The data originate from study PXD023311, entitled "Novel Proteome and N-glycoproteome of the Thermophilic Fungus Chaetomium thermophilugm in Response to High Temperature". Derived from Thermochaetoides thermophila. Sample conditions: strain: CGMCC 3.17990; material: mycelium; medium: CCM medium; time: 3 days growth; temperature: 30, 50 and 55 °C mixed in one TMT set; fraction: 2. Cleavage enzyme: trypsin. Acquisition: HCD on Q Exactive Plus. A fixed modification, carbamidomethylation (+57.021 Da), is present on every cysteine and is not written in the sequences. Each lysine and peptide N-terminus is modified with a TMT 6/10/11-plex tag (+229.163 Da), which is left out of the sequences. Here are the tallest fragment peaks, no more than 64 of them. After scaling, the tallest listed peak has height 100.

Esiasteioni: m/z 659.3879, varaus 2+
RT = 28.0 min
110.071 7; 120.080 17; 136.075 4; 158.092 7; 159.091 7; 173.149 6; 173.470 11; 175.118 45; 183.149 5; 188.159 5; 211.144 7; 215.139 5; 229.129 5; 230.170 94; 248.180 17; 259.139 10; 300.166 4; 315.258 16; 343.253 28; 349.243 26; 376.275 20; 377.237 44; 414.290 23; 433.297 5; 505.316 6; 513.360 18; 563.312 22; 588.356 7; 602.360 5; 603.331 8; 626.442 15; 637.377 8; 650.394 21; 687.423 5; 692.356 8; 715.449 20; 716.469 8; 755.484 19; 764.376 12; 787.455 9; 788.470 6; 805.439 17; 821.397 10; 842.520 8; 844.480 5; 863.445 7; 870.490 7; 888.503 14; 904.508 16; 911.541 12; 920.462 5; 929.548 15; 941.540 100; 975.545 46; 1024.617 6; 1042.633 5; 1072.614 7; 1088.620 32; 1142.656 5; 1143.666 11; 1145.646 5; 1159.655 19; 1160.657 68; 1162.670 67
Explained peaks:
ion	m/z
y1 +R	175.118
y6	602.360
y7 +L	715.449
y8 +E	844.480
y9 +P	941.540
b1 +F	377.237
b3 +PE	603.331
b5 +LA	787.455
b6 +T	888.503
b8 +IA	1072.614
b9 +A	1143.666
y1-NH3	158.092
y2-NH3	229.129
y3-NH3	300.166
b6-H2O	870.490
a1	349.243
F immonium	120.080
tag ion	230.170
Sequence: FPELATIAAR, 99%
Mods: only the fixed ones
Monoisotopic mass: 1316.7655 Da
Precursor mass error: -3.2 ppm
Matched intensity: 39%
Bond coverage: 8 of 9
Protein: Hydrolase-like protein (CTHT_0062560, G0SE61)
Location: 182-191
Order not fixed by the main ion series: I7-A8
Likely also present: LAVLESSLTR/2 at m/z 659.40, with b2 414.290, b3 513.360, y5 563.312, b4 626.442, y6 692.356, b5 755.484, y7 805.439, b6 842.520, y8 904.508, b7 929.548, y9 975.545, b8 1042.633